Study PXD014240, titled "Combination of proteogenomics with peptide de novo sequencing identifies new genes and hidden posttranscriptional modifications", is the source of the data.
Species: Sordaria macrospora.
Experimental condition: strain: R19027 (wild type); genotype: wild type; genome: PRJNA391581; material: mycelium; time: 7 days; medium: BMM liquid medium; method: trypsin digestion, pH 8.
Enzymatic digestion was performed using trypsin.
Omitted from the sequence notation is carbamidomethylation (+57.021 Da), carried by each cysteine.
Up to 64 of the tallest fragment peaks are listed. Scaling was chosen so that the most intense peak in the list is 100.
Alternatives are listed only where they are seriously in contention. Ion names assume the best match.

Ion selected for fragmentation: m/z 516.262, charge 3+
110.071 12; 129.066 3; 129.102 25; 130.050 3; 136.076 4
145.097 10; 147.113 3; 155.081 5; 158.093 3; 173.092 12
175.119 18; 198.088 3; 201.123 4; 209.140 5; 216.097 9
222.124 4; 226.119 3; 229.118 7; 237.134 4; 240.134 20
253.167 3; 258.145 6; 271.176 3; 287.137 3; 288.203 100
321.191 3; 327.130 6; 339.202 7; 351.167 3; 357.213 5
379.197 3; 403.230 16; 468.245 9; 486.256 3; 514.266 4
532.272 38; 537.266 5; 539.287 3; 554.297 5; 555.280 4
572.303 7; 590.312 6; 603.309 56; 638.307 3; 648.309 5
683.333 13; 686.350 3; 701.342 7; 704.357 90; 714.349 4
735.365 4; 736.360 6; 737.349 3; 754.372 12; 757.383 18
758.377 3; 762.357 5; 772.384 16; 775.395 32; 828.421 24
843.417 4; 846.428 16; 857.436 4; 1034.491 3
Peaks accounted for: 175.119 = y1 +R; 288.203 = y2 +L; 403.230 = y3 +D; 532.272 = y4 +E; 603.309 = y5 +A; 704.357 = y6 +T; 775.395 = y7 +A; 846.428 = y8 +A; 258.145 = b2 +EK; 357.213 = b3 +V; 486.256 = b4 +E; 701.342 = b6 +SQ; 772.384 = b7 +A; 843.417 = b8 +A; 158.093 = y1-NH3; 271.176 = y2-NH3; 514.266 = y4-H2O; 686.350 = y6-H2O; 757.383 = y7-H2O; 379.197 = y7-H2O++; 828.421 = y8-H2O; 240.134 = b2-H2O; 339.202 = b3-H2O; 468.245 = b4-H2O; 555.280 = b5-H2O; 683.333 = b6-H2O; 754.372 = b7-H2O; 145.097 = internal AT-CO; 155.081 = internal AT-H2O; 173.092 = internal AT; 198.088 = internal SQ-H2O; 201.123 = internal VE-CO; 216.097 = internal SQ; 229.118 = internal VE; 287.137 = internal SQA
First choice: EKVESQAATAEDLR [very high, 99%]
Modifications: none | Theoretical neutral mass: 1545.7635 Da | Share of listed intensity explained: 80% | Species: Sordaria macrospora